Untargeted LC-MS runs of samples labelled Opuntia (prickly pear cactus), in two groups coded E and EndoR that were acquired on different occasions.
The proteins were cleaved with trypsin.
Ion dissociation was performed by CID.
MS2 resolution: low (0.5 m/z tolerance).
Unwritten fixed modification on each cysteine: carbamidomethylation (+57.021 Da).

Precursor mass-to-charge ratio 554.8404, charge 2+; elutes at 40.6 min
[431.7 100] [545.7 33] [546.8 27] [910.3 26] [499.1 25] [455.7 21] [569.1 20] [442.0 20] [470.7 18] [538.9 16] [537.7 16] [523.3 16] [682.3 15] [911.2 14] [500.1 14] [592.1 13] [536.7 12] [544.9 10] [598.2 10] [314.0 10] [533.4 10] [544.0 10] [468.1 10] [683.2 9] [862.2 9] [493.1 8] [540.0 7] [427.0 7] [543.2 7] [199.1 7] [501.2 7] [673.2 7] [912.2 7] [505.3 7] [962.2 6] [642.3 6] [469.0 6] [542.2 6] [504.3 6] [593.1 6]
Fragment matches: 545.7: parent-H2O(2+), 910.3: y8, 455.7: y8(2+), 569.1: y5, 682.3: y6, 911.2: y8+i, 314.0: b3, 468.1: y4, 427.0: b4, 199.1: b2, 505.3: y9(2+), 962.2: b9
Interpretation: VVDLITHIAK (99%)
PTMs: none
Chemical formula: C51H89N13O14
Mass error: +0.9 ppm
Share of listed intensity explained: 30%
Backbone bonds with an ion: 7 of 9
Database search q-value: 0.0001
Observed mass: 1107.666 Da
Order not fixed by the main ion series: H7-A9